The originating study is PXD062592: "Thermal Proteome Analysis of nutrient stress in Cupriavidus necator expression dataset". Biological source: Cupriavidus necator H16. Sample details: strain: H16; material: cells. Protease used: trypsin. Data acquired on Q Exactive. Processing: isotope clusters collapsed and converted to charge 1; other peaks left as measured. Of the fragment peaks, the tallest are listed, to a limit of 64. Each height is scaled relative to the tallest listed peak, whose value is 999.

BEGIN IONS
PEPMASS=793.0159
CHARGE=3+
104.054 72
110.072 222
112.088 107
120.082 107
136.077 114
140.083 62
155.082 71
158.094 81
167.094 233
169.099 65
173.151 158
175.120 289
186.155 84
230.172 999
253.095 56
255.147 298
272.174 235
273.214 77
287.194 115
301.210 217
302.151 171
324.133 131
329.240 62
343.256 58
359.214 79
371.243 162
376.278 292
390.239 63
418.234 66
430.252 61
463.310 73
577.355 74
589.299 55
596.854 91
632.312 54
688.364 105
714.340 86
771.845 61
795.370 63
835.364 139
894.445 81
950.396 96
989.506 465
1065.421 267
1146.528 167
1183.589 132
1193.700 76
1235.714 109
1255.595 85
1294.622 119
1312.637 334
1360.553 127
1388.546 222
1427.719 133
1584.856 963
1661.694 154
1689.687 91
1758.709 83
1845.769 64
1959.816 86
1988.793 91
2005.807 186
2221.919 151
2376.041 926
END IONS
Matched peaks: 175.120 y(1) +R, 272.174 y(2) +P, 371.243 y(3) +V, 688.364 y(6) +STE, 989.506 y(9) +PGF, 1183.589 y(10) +H(+57.02), 1312.637 y(11) +E, 714.340 y(12) 2+ +D, 771.845 y(13) 2+ +D, 1845.769 y(16) +GMD, 1959.816 y(18) +GG, 287.194 b(1) +(+229.16)-G, 418.234 b(2) +M, 589.299 b(5) +GGG, 835.364 b(7) +MD, 950.396 b(8) +D, 1065.421 b(9) +D, 1388.546 b(11) +EH(+57.02), 1689.687 b(14) +PGF, 158.094 y(1)-NH3, 255.147 y(2)-NH3, 1294.622 y(11)-H2O, 1758.709 b(15)-H2O, 1988.793 b(17)-H2O, 390.239 a(2), 1360.553 a(11), 1661.694 a(14), 302.151 int. PGF, 104.054 imm. M, 110.072 imm. H, 112.088 imm. R-NH3, 120.082 imm. F, 230.172 tag ion
Candidates:
#1 (+229.16)-GMGGGMDDDEH(+57.02)PGFSTEVPR (confidence 90%)
Formula: C95[13C]4H150N27[15N]O36S2; Precursor mass error: -2.3 ppm; Bonds covered: 13 of 19; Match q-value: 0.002; Protein match: ATP-dependent Clp protease ATP-binding subunit (clpC2, Q0K1F3); Position in protein: 63-82; Neutral mass: 2376.026 Da; Stretches of unproven order: M6-D7, P12-F14, S15-E17